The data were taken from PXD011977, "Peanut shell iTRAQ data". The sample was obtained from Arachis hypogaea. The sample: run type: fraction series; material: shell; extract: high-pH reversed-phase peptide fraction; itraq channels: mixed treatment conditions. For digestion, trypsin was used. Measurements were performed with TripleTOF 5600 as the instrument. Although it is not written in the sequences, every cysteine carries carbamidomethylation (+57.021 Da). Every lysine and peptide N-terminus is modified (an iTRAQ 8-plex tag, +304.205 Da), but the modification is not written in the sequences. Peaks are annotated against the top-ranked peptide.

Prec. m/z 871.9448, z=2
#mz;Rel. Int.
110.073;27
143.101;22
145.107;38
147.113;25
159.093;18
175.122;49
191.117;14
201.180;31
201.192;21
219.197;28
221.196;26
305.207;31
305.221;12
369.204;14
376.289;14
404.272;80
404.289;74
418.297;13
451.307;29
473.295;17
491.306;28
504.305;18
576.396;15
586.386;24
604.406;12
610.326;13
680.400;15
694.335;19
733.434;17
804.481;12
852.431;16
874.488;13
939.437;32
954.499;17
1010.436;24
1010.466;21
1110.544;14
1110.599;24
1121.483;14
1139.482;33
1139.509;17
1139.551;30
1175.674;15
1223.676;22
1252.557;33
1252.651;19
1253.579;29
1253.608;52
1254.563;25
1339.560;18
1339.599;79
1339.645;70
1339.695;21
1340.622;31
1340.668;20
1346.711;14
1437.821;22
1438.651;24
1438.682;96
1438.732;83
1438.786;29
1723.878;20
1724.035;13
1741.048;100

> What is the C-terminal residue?
R, that is, arginine.

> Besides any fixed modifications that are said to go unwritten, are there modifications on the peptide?
None.

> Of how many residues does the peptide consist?
Number of residues: 13.

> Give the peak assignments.
b1 404.289
y12 1339.645
y1 175.122
y8 939.437
b2 491.306
b3-H2O 586.386
y9 1010.466
y5 694.335
W immonium 159.093
b4 733.434
y10 1139.509
b2-H2O 473.295
a3 576.396
y10-H2O 1121.483
a1 376.289
b3 604.406
b5 804.481

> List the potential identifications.
VSIEAGSTFGWER
Confidence: 0.99

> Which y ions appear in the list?
y1, y5, y8, y9, y10 and y12.

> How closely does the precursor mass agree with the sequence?
The mass error is -11.0 ppm, as the calculated m/z is 871.9544.

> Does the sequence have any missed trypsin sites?
Count: 0.